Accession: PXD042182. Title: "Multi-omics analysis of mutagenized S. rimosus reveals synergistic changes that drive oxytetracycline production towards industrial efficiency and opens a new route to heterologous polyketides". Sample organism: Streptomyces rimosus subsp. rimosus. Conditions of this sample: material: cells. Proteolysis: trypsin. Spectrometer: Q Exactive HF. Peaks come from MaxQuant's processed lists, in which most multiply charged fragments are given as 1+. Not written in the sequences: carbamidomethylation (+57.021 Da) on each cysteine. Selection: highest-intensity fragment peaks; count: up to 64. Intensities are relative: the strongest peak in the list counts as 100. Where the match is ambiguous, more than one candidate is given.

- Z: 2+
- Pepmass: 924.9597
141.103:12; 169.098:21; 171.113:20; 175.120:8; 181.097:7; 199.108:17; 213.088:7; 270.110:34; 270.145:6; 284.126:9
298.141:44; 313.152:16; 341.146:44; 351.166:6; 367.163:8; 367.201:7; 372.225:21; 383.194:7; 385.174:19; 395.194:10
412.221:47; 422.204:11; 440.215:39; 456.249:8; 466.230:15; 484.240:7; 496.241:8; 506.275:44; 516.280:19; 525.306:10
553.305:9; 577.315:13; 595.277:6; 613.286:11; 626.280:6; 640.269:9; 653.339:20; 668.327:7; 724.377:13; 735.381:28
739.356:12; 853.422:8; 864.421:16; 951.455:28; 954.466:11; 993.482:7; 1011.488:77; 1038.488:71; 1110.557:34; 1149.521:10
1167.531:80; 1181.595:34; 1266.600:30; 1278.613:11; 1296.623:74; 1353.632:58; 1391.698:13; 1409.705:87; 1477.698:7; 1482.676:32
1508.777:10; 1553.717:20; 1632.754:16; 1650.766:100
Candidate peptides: {"GPDAVIDAVGTEAHGSPAGK": 0.99}
Formula: C78H125N23O29; Calculated monoisotopic mass: 1847.9014 Da; Mass error: +1.9 ppm; Matched intensity: 49%; Source protein: Formaldehyde dismutase (fdm1, A0ABY3YVS7); Residues: 250-269; Organism: Streptomyces rimosus; Measured neutral mass: 1847.905 Da; Order not fixed by the main ion series: G1-D3, G15-S16, P17-K20
Ion assignments:
- int(PA-CO), 141.103
- int(PA), 169.098
- int(AV), 171.113
- int(PD), 213.088
- b3, 270.110
- int(PDA), 284.126
- a4, 313.152
- b4, 341.146
- y4, 372.225
- int(PDAV), 383.194
- a5, 412.221
- b5-H2O, 422.204
- b5, 440.215
- y6, 516.280
- a6, 525.306
- b6, 553.305
- y7, 653.339
- b7, 668.327
- y8, 724.377
- y9, 853.422
- y10, 954.466
- y11-H2O, 993.482
- y11, 1011.488
- y12, 1110.557
- y13, 1181.595
- y14-H2O, 1278.613
- y14, 1296.623
- y15-H2O, 1391.698
- y15, 1409.705
- b16, 1477.698
- y16, 1508.777